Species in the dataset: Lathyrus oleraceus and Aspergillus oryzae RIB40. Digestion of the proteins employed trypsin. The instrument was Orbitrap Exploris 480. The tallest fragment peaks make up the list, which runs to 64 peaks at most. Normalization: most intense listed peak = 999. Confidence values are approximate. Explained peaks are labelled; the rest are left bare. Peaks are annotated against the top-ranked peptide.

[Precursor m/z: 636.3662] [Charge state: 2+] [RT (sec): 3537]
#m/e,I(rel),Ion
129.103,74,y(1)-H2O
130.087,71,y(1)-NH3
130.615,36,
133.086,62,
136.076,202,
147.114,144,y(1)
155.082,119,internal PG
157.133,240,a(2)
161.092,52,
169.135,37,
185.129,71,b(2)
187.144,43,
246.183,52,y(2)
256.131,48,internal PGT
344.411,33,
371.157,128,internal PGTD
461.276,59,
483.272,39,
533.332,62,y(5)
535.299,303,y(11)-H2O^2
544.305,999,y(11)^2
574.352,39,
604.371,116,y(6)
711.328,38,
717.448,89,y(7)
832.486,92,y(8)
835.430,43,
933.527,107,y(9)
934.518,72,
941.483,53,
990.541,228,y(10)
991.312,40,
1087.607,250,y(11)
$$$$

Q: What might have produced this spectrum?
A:
  ALPGTDLASSIVK: 99%

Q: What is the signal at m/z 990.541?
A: m/z 990.541, ion y(10), the last 10 residues (GTDLASSIVK), charge 1+.

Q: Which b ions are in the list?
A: b2.